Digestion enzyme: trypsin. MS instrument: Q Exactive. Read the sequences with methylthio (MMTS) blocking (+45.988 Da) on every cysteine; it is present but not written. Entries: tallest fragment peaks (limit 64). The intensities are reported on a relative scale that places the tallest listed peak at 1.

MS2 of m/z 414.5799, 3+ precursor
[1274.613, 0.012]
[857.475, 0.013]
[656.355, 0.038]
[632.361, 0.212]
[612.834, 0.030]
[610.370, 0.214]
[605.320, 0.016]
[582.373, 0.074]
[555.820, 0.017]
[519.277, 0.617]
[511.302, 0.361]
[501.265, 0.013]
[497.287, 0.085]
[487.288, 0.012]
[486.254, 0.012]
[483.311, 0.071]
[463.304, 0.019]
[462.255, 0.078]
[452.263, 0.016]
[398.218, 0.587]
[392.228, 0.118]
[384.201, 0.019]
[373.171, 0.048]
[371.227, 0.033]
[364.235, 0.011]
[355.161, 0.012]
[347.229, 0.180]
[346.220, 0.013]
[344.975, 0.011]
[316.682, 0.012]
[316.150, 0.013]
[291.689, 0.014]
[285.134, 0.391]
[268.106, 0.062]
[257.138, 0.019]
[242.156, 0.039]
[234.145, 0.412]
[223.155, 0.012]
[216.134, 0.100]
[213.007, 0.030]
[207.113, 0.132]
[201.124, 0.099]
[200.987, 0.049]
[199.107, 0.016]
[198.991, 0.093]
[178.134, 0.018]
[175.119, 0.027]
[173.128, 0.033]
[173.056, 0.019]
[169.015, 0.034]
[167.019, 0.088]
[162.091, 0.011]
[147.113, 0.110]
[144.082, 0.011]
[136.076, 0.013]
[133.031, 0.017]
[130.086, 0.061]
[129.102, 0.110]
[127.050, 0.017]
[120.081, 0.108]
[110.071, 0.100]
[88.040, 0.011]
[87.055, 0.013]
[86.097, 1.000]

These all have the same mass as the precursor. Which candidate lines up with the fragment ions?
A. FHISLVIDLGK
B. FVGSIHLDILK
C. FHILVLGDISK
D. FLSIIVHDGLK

Which one? C, FHILVLGDISK. Looking at matched b and y ions, we get 3 for A, 1 for B, 11 for C and 1 for D.

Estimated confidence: very high, 99%
Fragment annotation: 86.097 Imm-L/I | 88.040 Imm-D | 110.071 Imm-H | 120.081 Imm-F | 129.102 y1-H2O | 130.086 y1-NH3 | 147.113 y1 | 173.056 GD internal | 173.128 IS-CO internal | 201.124 IS internal | 216.134 y2-H2O | 234.145 y2 | 257.138 a2 | 285.134 b2 | 316.150 DIS internal | 316.682 y6 2+ | 347.229 y3 | 364.235 HIL internal | 373.171 GDIS internal | 398.218 b3 | 462.255 y4 | 463.304 HILV internal | 483.311 a4 | 501.265 y5-H2O | 511.302 b4 | 519.277 y5 | 582.373 a5 | 610.370 b5 | 632.361 y6